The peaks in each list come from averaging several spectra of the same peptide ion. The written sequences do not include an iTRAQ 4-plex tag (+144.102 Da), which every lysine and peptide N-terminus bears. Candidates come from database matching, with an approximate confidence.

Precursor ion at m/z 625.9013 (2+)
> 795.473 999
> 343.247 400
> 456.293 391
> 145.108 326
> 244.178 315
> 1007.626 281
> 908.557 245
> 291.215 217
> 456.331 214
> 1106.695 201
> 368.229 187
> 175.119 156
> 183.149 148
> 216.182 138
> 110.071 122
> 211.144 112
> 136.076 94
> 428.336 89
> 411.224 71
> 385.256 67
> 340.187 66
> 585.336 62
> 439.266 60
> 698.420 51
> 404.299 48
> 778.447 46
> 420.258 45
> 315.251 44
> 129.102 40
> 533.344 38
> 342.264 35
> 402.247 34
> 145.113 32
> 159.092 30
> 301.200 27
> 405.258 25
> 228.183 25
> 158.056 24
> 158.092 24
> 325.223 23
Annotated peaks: y7 at 795.473, b2 at 343.247, y4 at 456.293, tag ion at 145.108, b1 at 244.178, y9 at 1007.626, y8 at 908.557, b3 at 456.331, y3-NH3 at 368.229, y1 at 175.119, int. LP-CO at 183.149, a1 at 216.182, int. LP at 211.144, a3 at 428.336, int. PIEA at 411.224, y3 at 385.256, int. PIE at 340.187, y5 at 585.336, y4-NH3 at 439.266, y6 at 698.420, y7-NH3 at 778.447, a2 at 315.251, y1-NH3 at 158.092
Peptide: VVLPIEAPIR [99%]
PTMs: only the fixed ones
Formula: C56[13C]3H103N14[15N]O14
Calculated monoisotopic mass: 1249.7880 Da
Share of listed intensity explained: 81%
Bonds covered: 8 of 9

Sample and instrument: The sample originates from Plasmodium falciparum. Which fragmentation method? HCD.